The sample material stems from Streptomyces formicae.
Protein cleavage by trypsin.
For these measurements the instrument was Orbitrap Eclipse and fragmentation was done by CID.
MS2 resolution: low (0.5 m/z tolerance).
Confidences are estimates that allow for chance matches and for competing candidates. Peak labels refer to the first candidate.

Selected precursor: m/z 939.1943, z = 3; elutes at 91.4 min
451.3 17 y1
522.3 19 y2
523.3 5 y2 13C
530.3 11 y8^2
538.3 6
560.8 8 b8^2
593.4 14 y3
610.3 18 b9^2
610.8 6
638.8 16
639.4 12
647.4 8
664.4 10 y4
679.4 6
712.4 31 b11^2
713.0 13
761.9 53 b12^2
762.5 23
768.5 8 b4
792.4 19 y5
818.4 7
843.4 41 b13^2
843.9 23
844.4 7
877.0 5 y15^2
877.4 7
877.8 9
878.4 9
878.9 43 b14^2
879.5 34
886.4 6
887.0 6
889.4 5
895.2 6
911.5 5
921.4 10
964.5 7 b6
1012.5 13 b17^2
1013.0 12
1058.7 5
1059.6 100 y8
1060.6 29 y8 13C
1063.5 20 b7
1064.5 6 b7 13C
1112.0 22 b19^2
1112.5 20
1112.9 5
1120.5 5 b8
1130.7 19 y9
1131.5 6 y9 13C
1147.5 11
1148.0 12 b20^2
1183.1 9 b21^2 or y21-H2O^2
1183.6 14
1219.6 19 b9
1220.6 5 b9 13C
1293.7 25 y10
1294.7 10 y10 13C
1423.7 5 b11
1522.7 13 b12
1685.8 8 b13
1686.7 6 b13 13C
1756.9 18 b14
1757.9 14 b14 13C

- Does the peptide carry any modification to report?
  Yes, the following: a TMTpro tag on the N-terminus and a TMTpro tag on K22.

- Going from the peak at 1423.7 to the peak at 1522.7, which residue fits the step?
  Gap of 99.0 observed, consistent with residue mass 99.1 for valine (V).

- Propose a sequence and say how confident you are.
  [TMTpro]-QGYDPVVGVGFVYAPAVQAAAK[TMTpro]
Assignment confidence: 99%